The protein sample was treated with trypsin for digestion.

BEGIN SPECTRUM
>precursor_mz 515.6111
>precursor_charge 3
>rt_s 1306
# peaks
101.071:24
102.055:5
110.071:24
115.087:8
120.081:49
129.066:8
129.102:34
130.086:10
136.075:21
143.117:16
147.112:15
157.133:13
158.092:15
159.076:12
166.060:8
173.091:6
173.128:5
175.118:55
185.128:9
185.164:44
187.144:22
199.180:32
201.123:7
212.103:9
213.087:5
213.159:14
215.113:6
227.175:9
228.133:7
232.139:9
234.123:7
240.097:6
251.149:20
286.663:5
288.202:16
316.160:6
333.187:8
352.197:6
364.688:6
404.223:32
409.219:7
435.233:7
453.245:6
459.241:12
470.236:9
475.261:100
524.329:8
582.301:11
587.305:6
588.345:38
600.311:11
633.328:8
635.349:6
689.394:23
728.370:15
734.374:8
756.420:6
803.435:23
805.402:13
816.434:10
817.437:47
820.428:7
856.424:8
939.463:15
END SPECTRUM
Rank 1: IHTTFQQTIAATGR
Assignment confidence: 99%
Chemical formula: C67H109N21O21
Monoisotopic mass: 1543.8107 Da
Mass error: +0.5 ppm
Backbone bonds with an ion: 12 of 13
Precursor neutral mass: 1543.811 Da
Annotated peaks:
immonium Q: 101.071
immonium H: 110.071
immonium F: 120.081
internal IA-CO: 157.133
y1-NH3: 158.092
internal TG: 159.076
internal AT: 173.091
y1: 175.118
internal IA: 185.128
y2-NH3: 215.113
y2: 232.139
b2: 251.149
y3-NH3: 316.160
y3: 333.187
b3: 352.197
b6 2+: 364.688
y4: 404.223
b4-H2O: 435.233
b4: 453.245
b8-H2O 2+: 470.236
y5: 475.261
b5-H2O: 582.301
y6: 588.345
b5: 600.311
y7: 689.394
b6: 728.370
b7: 856.424
b8-H2O: 939.463